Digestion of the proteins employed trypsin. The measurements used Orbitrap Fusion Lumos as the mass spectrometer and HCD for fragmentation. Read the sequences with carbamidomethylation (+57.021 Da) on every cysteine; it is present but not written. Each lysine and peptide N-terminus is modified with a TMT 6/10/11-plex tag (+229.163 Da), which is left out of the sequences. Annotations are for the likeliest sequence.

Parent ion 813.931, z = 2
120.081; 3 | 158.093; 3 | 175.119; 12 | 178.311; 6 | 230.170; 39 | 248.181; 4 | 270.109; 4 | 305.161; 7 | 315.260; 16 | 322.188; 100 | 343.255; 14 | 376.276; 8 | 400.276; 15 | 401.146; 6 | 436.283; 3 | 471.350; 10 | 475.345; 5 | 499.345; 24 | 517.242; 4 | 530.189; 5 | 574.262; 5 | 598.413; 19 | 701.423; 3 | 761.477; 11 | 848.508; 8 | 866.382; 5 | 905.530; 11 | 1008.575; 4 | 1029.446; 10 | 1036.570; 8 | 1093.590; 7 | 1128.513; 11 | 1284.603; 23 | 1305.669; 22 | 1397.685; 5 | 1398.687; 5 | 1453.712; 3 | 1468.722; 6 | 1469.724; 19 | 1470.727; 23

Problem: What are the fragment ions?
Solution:
120.081,Imm-F
158.093,y1-NH3
175.119,y1
230.170,whole tag
270.109,internal-GPD
305.161,y2-NH3
315.260,a1
322.188,y2
343.255,b1
400.276,b2
401.146,internal-MGPD
471.350,a3
499.345,b3
517.242,y4-NH3
574.262,y5-NH3
598.413,b4
761.477,b5
848.508,b6
866.382,y8
905.530,b7
1008.575,a8
1029.446,y9
1036.570,b8
1093.590,b9
1128.513,y10
1284.603,y12
1305.669,b11

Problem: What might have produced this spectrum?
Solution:
* IGVVYSGMGPDFR, 0.99